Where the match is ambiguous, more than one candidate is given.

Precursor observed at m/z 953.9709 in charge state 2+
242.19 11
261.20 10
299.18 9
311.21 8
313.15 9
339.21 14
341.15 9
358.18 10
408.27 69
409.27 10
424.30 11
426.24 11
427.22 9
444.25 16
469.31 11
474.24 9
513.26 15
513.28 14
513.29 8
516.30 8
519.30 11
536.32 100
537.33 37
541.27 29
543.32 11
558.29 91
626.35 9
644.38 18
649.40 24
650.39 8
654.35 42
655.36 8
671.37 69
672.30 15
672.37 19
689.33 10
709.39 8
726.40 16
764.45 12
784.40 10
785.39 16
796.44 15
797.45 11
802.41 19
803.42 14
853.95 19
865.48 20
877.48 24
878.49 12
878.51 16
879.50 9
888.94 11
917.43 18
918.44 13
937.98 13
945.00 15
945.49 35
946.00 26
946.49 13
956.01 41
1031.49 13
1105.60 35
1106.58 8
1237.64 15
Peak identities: 261.20 is y2; 408.27 is y3; 536.32 is y4; 649.40 is y5; 877.48 is y7; 1105.60 is y9; 796.44 is y13++; 853.95 is y14++; 444.25 is b4; 558.29 is b5; 671.37 is b6; 802.41 is b7; 917.43 is b8; 519.30 is y4-NH3; 426.24 is b4-H2O; 541.27 is b5-NH3; 654.35 is b6-NH3; 784.40 is b7-H2O; 785.39 is b7-NH3; 945.00 is parent-H2O++; 409.27 is y3 iso1; 537.33 is y4 iso1; 650.39 is y5 iso1; 655.36 is b6-NH3 iso1; 672.30 is b6 iso1; 878.49 is y7 iso1; 918.44 is b8 iso1; 1106.58 is y9 iso1
Match: LSDQNLMDLNNIQFNK - 99%
Mods: none | Error: +0.9 ppm | Matched intensity: 60% | Backbone bonds with an ion: 12 of 15 | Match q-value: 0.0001 | Species: Saccharomyces cerevisiae | Observed mass: 1905.927 Da

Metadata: The biological source of the sample is Saccharomyces cerevisiae. Experimental condition: strain: BY4741; material: isolated vacuoles; genotype: vps35 deletion; time: stationary phase. Peptides were produced with trypsin as the protease. Fragment masses are of low resolution, good to about 0.5 m/z.